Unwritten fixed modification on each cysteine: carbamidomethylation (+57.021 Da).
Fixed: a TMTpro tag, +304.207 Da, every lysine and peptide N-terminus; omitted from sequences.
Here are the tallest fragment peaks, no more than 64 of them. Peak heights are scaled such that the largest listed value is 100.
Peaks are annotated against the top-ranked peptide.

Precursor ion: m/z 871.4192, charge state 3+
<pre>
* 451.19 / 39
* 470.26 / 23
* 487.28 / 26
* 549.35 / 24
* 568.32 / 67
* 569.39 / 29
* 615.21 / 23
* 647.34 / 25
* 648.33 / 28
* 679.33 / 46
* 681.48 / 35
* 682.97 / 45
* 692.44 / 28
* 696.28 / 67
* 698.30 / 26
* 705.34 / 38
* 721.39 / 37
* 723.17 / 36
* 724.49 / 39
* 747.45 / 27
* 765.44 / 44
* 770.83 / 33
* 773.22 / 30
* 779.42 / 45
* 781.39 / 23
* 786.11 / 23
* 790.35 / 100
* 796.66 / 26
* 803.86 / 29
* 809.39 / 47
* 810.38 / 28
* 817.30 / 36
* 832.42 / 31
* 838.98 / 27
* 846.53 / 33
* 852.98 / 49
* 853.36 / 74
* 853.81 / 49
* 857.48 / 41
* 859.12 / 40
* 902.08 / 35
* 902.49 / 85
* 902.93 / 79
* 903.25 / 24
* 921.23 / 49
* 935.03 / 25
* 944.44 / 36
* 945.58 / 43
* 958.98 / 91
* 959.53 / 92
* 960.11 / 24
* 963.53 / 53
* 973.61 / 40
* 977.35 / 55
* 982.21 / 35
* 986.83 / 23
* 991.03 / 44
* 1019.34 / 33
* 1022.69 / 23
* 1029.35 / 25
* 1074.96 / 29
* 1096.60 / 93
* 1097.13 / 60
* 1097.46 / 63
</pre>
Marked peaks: 1096.60 b16^2+, 958.98 b14^2+, 902.49 b13^2+, 853.36 b12^2+, 696.28 y5, 568.32 y4, 809.39 y6, 679.33 a3, 779.42 b11^2+, 569.39 y4 isotope, 648.33 b9-H2O^2+, 810.38 y6 isotope
Top hit: ELCSATAEFEDFVLQFMDR - 60%
Precursor neutral mass: 2611.236 Da

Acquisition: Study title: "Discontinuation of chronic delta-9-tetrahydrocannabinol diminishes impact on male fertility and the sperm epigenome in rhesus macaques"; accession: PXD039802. The sample was sourced from Macaca mulatta. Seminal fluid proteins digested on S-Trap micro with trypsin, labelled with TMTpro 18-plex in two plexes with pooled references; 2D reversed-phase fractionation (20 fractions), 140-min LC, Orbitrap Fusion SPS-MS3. Sample conditions: run type: fraction series; material: seminal fluid; mixed conditions: pre-THC, moderate THC, heavy THC and post-discontinuation samples plus pooled reference. The digestion used trypsin. MS used: Orbitrap Fusion. Fragment masses are of low resolution, good to about 0.5 m/z.